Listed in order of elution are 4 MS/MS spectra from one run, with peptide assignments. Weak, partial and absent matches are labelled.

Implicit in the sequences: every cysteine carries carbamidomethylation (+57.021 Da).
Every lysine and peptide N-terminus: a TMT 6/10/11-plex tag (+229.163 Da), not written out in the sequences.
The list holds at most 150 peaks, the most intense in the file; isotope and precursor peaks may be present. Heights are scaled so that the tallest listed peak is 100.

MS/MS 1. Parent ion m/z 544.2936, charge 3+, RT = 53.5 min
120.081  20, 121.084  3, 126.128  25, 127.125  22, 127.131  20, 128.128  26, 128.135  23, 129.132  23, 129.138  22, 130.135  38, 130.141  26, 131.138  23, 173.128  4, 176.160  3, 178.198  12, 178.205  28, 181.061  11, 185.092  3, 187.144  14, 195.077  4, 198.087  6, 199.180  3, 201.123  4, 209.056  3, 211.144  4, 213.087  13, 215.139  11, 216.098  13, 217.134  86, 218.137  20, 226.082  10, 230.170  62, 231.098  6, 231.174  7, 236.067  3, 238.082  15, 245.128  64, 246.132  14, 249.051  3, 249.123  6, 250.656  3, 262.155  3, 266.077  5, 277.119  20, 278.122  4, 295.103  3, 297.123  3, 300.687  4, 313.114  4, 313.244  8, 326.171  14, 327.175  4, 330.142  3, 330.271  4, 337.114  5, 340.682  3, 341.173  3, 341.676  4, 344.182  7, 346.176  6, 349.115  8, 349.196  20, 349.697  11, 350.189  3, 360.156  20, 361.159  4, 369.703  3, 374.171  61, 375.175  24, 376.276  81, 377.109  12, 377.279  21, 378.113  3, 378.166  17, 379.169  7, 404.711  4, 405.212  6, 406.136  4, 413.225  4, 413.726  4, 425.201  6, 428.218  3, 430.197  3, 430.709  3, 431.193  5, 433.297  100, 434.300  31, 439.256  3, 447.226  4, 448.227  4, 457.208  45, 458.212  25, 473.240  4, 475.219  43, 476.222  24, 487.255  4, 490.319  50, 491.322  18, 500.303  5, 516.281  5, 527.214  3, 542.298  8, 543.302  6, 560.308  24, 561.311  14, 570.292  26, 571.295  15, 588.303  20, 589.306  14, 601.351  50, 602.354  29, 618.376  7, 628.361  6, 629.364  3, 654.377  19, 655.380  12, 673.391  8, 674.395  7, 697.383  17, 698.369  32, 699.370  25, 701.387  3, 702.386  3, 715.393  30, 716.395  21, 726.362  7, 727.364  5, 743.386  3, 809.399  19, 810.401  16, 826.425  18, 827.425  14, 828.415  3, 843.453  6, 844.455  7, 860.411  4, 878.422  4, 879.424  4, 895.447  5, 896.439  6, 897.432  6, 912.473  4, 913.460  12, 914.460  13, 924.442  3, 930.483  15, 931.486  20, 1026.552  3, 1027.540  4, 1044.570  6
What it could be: no confident match
Observed mass: 1629.859 Da

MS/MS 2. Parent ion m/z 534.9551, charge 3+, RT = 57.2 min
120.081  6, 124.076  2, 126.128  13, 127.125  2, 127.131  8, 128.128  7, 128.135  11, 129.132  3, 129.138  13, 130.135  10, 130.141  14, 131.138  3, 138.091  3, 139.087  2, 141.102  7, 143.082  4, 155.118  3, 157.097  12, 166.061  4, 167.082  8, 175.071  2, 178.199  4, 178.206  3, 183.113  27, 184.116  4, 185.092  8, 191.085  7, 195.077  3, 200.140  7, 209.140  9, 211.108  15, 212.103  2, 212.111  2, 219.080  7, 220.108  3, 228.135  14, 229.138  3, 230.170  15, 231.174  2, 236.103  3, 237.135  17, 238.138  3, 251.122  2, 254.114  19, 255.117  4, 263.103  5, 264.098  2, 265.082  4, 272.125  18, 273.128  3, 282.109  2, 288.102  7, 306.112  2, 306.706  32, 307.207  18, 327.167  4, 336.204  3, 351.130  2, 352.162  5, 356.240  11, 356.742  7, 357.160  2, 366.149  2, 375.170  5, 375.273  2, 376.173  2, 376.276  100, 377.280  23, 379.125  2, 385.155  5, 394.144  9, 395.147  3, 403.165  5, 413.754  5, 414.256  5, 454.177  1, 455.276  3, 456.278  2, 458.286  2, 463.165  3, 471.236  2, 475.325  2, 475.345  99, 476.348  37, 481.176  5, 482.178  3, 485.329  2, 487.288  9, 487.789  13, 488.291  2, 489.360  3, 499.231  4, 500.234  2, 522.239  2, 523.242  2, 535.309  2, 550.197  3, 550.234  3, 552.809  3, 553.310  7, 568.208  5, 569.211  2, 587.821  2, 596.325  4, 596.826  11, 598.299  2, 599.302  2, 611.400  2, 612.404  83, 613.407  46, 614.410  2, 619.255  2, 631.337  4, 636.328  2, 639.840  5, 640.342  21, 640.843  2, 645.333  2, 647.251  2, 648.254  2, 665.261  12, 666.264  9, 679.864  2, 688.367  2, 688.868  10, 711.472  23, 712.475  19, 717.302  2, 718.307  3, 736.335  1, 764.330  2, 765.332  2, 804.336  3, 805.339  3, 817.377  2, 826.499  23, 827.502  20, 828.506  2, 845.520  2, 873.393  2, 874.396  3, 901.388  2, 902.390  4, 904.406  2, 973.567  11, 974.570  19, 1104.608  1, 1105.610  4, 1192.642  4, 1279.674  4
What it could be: no peptide assigned
Observed mass: 1601.843 Da

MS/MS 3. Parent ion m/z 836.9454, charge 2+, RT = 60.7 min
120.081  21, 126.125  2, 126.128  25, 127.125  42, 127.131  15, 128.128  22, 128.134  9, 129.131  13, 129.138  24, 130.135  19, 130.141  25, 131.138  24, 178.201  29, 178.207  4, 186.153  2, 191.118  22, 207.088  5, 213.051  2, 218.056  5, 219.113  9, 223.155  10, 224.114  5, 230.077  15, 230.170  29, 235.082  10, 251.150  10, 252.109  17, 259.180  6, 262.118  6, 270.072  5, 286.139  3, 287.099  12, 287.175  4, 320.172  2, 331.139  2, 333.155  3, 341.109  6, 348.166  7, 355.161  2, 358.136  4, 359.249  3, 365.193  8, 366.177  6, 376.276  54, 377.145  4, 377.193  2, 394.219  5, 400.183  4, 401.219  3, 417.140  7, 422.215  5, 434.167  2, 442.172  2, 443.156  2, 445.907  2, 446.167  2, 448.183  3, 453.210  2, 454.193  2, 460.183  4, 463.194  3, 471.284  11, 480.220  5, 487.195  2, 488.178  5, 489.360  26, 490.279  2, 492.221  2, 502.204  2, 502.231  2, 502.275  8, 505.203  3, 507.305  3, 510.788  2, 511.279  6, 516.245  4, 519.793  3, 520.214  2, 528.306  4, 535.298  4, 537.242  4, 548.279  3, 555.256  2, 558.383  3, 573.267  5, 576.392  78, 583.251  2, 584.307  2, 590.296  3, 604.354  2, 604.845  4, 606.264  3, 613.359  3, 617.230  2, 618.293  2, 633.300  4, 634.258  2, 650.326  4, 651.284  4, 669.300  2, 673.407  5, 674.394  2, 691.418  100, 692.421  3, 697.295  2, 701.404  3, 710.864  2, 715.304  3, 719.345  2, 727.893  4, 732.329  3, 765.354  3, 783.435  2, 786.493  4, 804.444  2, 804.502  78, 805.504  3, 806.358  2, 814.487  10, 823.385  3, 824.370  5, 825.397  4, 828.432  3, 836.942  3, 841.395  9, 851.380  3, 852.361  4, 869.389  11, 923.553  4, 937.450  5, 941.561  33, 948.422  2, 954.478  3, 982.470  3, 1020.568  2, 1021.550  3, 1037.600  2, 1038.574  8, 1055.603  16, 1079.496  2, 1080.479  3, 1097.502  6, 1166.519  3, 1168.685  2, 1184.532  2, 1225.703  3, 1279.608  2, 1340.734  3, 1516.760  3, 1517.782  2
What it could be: unassigned
Observed mass: 1671.876 Da

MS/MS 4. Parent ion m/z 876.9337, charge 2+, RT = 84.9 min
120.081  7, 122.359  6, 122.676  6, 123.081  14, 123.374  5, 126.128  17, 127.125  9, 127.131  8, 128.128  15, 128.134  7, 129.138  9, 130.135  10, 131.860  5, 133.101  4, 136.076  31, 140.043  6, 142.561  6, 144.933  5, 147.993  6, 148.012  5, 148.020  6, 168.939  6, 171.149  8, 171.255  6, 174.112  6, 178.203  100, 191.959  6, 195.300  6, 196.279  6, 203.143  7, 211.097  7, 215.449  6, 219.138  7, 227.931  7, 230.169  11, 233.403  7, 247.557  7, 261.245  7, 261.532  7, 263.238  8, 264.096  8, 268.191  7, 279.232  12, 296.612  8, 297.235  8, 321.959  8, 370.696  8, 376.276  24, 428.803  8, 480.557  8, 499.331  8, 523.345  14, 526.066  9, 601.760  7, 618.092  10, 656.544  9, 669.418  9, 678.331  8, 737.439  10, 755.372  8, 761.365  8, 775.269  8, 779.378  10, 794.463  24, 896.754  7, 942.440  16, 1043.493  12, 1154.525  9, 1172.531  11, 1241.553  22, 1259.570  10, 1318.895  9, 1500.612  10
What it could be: no confident match
Observed mass: 1751.853 Da
Several fragments fit a peptide of similar m/z: FADDTYTESYISTIGVDFK, 3+, precursor 877.45. Ions: y1 = 376.276, y2 = 523.345, b4 = 678.331, y4 = 737.439, b5 = 779.378, y5 = 794.463, b6 = 942.440, b7 = 1043.493, b8 = 1172.531, b9 = 1259.570

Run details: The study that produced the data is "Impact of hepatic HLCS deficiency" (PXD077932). Sample source (organism): Mus musculus. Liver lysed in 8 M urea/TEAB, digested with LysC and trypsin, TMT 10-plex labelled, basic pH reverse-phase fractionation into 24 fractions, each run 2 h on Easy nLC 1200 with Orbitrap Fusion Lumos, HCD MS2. Recorded for this sample: run type: fraction series; material: liver; genotype: Hlcs floxed; time: 24 h fasted; tmt mix: eGFP-injected control and iCre-injected Hlcs liver knockout; fraction: 4. Digestion was done with trypsin. Instrument used: Orbitrap Fusion Lumos. Fragmentation used: HCD.